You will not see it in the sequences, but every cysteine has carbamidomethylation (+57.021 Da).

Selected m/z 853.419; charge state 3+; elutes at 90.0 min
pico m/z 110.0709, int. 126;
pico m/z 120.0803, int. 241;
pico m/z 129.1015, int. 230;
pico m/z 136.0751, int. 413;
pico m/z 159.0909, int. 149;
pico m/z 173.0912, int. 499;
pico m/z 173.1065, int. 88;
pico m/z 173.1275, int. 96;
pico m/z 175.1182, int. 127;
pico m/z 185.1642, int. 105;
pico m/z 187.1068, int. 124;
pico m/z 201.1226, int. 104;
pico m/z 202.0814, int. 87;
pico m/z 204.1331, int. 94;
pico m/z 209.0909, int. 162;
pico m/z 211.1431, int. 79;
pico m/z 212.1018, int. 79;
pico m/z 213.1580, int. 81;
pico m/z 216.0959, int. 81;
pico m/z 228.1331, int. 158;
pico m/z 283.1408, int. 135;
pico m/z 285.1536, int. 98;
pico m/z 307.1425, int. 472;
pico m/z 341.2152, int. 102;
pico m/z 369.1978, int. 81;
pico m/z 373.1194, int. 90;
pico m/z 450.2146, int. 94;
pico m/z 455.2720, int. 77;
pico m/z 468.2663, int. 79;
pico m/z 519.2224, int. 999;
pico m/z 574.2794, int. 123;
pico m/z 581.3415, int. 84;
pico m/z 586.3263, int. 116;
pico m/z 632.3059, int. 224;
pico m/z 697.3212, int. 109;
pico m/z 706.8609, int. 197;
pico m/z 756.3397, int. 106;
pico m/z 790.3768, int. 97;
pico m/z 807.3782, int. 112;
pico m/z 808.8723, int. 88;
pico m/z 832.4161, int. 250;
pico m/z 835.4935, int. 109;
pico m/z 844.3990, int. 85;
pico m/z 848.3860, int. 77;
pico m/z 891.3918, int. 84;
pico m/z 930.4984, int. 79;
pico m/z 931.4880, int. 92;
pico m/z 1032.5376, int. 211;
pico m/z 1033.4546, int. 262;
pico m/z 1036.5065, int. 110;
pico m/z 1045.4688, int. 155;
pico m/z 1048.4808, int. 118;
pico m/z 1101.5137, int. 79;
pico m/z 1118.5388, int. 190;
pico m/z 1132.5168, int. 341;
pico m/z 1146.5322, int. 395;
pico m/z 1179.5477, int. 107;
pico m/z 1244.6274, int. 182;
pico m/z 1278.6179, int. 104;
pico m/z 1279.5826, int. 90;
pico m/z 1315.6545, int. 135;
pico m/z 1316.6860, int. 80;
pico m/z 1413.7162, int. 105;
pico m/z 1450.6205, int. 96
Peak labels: y2 +CK 307.14; y4 +PD 519.22; y5 +L 632.31; y7 +SI 832.42; y9 +SI 1032.54; y11 +PW 1315.65; y12++ +P 706.86; b2 +VS 187.11; b7 756.34; b9 +YN 1033.45; b10 +L 1146.53; b14++ 807.38; y1-H2O 129.10; a10 1118.54; int. SI-CO 173.13; int. SI 201.12; int. LP 211.14; int. NL 228.13; int. PDC 373.12; H immonium 110.07; F immonium 120.08; Y immonium 136.08; W immonium 159.09
Match: VSFGNNHYNLPPWSISILPDCK (confidence 99%)
Modified residues: only the fixed ones
Explained intensity: 53%
Order taken from the database: V1-S2, F3-H7, Y8-N9, P12-W13, S16-I17, P19-D20, C21-K22

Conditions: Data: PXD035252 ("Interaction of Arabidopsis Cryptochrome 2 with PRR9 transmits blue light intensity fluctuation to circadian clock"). The sample was obtained from Arabidopsis thaliana. Two-week-old PRR9:PRR9-GFP seedlings, 5 h blue light; GFP-Trap immunoprecipitation, on-bead trypsin digestion; 20 cm EASY-Spray C18 nanoLC, 75 min gradient; Orbitrap Fusion Lumos DDA with HCD; Proteome Discoverer 2.4 with phosphorylation as variable modification. The sample: genotype: PRR9:PRR9-GFP transgenic; material: seedlings; treatment: blue light 40 µmol m-2 s-1; time: 5 h blue light from ZT0 (ZT5); medium: MS medium with 3% sucrose; extract: GFP-Trap immunoprecipitation of PRR9-GFP, on-bead trypsin digest. For digestion, trypsin was used. Recorded with HCD fragmentation (instrument: Orbitrap Fusion Lumos).